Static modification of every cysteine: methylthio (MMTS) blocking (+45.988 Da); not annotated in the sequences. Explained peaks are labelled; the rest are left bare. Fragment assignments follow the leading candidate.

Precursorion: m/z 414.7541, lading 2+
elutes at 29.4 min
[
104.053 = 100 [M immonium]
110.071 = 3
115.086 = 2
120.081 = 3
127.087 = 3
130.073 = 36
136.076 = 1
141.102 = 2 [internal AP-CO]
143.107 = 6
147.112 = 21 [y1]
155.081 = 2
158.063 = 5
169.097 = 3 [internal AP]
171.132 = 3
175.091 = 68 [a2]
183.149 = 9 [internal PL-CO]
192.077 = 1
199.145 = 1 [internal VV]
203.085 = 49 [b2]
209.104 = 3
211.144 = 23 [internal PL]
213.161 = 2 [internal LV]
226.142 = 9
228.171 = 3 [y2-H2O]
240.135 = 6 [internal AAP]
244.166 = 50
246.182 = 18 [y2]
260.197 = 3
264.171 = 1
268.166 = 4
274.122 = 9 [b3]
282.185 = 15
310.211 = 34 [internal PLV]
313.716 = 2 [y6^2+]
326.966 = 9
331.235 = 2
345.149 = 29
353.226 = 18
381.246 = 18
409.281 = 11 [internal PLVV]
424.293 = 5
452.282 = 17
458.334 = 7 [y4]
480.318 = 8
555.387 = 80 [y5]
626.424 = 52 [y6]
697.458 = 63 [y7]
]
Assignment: MAAPLVVK
Estimated confidence: high
Mods: none | Monoisotopic mass: 827.4939 Da | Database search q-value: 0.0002

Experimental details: Organism of origin: Acipenser baerii. Comparative proteomic study of eggs and ovarian fluid collected from the same five hormonally stimulated Siberian sturgeon females in the spawning season. The aim was to characterise the protein composition of both materials and identify differentially abundant proteins and their functions. The peptides come from proteins digested with trypsin. For these measurements the instrument was Orbitrap Exploris 480.